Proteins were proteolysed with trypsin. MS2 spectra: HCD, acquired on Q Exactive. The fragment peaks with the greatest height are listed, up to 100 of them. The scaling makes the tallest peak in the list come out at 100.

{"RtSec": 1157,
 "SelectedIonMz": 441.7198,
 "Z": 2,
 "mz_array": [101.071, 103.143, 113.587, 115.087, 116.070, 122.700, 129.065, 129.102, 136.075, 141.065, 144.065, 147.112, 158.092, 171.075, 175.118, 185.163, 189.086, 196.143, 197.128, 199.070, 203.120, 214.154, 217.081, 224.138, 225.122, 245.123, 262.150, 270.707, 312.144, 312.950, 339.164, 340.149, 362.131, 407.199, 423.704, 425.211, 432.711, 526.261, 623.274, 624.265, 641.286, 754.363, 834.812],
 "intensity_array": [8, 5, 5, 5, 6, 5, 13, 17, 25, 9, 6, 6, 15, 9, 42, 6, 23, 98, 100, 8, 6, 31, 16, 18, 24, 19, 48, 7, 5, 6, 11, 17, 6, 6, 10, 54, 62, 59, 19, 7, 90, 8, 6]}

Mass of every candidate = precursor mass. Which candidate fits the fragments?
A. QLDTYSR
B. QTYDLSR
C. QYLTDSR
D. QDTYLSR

Option: A; peptide: QLDTYSR. b and y ions that find a matching peak: 6 for A, 3 for B, 3 for C and 3 for D.

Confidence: 0.99
Explained peaks:
101.071	a1
136.075	imm. Y
158.092	y1-NH3
175.118	y1
189.086	internal-DT-CO
199.070	internal-DT-H2O
214.154	a2
217.081	internal-DT
224.138	b2-H2O
225.122	b2-NH3
245.123	y2-NH3
262.150	y2
312.144	y5-H2O^2
339.164	b3-H2O
340.149	b3-NH3
407.199	y3-H2O
425.211	y3
432.711	p-H2O^2
526.261	y4
623.274	y5-H2O
624.265	y5-NH3
641.286	y5
754.363	y6